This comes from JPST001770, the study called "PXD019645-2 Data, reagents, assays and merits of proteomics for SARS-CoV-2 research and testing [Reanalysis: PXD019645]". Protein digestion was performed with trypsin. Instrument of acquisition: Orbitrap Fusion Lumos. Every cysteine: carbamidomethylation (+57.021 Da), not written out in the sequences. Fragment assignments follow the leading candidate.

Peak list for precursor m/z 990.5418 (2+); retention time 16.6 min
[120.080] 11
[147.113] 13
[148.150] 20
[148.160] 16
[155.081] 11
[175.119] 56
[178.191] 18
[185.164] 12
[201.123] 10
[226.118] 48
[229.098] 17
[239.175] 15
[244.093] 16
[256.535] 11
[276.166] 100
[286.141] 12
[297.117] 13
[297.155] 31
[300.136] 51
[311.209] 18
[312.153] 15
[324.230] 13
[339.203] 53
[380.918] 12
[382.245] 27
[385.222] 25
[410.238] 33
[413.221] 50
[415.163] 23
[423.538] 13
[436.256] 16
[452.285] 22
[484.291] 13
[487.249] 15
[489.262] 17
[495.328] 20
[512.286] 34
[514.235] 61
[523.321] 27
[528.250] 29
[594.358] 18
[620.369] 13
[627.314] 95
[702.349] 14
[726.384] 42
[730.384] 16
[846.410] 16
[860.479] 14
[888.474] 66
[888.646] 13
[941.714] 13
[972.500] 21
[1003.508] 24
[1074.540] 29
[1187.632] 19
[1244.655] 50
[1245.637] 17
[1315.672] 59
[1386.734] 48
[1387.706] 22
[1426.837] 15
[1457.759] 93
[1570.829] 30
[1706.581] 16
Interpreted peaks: y(1) = 175.119 | y(8) = 888.474 | y(9) = 1003.508 | y(10) = 1074.540 | y(11) = 1187.632 | y(12) = 1244.655 | y(13) = 1315.672 | y(14) = 1386.734 | y(15) = 1457.759 | y(16) = 1570.829 | b(3) = 226.118 | b(4) = 297.155 | b(5) = 410.238 | b(6) = 523.321 | b(7) = 594.358 | y(3)-18 = 385.222 | a(5) = 382.245 | a(6) = 495.328 | int. PGAL = 339.203 | int. PGALL = 452.285
Assignment: APGALLAAAGLADAATEIVER
Probability: 99%
Mods: none
Chemical formula: C86H146N24O29
Calculated mass: 1979.0688 Da
Mass error: +0.1 ppm
Share of listed intensity explained: 44%
Stretches of unproven order: A1-G3, A14-E20